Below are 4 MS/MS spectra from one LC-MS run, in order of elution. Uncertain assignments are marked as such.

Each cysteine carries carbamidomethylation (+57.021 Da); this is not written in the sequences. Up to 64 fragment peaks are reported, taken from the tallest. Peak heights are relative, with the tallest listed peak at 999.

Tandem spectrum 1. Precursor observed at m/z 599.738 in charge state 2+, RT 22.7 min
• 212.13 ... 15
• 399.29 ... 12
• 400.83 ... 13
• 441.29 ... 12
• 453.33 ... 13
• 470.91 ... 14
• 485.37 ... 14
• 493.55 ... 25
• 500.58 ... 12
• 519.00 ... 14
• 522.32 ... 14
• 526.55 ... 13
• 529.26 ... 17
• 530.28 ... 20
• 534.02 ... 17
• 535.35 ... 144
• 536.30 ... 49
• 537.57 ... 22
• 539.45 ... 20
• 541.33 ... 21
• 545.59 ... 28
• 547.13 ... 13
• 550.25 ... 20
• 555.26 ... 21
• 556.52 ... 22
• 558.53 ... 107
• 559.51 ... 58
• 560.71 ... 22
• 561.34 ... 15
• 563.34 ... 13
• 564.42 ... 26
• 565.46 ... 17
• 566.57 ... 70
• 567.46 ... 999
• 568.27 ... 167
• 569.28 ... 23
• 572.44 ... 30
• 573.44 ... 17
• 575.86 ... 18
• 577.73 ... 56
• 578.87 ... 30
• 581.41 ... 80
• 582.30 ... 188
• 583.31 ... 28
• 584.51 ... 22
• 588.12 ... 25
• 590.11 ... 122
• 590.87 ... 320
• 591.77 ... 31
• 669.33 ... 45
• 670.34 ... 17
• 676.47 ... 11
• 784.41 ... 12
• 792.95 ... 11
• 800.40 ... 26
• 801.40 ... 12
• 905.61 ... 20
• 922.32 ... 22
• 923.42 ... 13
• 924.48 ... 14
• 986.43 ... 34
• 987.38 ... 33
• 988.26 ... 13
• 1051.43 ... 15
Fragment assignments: 555.26 y4+; 669.33 y5+; 800.40 y6+; 986.43 y7+; 535.35 y8-H2O++; 590.87 precursor-H2O++; 670.34 y5+ isotope; 801.40 y6+ isotope
First choice: [Gln->pyro-Glu]-QTWMNNM[Oxidation]M[Oxidation]K, 98%

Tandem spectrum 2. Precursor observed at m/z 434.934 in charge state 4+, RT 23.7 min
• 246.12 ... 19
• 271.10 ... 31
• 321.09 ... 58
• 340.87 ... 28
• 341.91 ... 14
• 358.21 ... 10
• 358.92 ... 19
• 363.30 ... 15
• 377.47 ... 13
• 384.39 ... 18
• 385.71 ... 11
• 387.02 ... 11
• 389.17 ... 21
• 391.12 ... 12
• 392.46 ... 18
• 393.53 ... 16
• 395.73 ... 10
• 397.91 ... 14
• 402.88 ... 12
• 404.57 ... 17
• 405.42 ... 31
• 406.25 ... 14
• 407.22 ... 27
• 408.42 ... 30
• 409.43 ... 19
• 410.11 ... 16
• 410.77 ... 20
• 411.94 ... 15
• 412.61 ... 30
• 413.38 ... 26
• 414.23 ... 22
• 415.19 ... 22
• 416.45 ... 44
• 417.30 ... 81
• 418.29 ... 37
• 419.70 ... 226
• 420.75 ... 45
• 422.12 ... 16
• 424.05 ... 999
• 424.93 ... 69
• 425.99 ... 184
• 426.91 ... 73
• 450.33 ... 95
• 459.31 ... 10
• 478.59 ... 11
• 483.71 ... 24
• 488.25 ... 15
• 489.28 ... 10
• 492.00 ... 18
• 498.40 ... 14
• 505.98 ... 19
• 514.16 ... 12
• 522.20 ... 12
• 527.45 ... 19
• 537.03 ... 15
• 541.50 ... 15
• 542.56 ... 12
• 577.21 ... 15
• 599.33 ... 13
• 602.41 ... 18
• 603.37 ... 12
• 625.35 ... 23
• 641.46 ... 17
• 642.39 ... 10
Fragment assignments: nothing assigned
First choice: not identified

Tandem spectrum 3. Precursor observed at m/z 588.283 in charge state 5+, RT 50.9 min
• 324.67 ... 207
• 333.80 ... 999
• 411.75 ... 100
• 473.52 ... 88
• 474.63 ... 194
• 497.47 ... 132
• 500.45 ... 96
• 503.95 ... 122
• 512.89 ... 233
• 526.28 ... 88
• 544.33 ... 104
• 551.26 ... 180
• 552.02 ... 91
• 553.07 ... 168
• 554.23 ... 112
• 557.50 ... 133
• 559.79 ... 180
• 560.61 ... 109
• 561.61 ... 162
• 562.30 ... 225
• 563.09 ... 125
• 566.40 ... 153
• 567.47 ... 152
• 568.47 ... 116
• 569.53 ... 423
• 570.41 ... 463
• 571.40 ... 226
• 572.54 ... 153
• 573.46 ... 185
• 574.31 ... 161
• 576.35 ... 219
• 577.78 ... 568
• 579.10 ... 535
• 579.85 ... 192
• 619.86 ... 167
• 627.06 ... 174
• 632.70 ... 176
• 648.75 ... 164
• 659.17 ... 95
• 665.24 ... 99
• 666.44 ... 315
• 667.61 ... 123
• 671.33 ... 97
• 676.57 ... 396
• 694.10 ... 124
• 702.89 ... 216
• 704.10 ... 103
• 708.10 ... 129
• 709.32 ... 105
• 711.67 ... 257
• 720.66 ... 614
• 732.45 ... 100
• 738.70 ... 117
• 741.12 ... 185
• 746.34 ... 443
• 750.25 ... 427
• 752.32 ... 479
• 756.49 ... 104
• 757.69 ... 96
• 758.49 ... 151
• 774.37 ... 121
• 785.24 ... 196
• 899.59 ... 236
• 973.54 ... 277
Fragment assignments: 569.53 y5+; 666.44 y6+; 333.80 y6++; 720.66 y13++; 579.10 b5+; 411.75 b7++; 512.89 b9++; 676.57 b12++; 750.25 b13++; 562.30 b5-NH3+ or b10++; 667.61 y6+ isotope
First choice: KTSFDQDSDVDIFPSDFPTEPPSLPR, 90%

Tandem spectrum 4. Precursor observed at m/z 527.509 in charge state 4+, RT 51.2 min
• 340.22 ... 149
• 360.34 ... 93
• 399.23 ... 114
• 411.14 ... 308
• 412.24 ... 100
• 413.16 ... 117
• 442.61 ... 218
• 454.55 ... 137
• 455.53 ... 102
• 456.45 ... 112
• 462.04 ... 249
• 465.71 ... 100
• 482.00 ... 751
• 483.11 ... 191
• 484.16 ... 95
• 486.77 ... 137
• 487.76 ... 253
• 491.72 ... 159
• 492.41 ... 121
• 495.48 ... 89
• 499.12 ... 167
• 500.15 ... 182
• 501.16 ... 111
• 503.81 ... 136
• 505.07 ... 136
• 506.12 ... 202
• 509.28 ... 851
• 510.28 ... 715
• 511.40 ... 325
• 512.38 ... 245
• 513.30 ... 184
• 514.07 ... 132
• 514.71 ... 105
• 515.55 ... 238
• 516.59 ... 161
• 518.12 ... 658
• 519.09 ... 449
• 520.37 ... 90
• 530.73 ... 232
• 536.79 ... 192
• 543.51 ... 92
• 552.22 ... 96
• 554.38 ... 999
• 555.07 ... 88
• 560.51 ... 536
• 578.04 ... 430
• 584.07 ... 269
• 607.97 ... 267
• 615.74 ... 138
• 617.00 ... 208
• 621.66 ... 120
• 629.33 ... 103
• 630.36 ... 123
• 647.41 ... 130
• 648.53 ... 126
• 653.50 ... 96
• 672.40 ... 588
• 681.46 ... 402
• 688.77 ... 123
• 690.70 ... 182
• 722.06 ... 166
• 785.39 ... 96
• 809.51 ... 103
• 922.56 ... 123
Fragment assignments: 552.22 y9++; 681.46 y11++; 560.51 y14+++; 500.15 b5+; 647.41 b6+; 411.14 b4-H2O+; 629.33 b6-H2O+; 617.00 y10++ or b11++; 412.24 b4-H2O+ isotope
First choice: EDLAAFVEELDKVESQER, 99%

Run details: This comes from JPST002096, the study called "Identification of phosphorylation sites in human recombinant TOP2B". Source species: Homo sapiens. Sample conditions: strain: HEK293 (protein source); material: recombinant deubiquitinated TOP2B protein, gel band; method: nano C18 LC-MS/MS, LTQ-Orbitrap Velos Pro, CID top-10. The peptides result from digestion with trypsin. The fragmentation method was CID. Expect fragment mass errors of up to 0.5 m/z.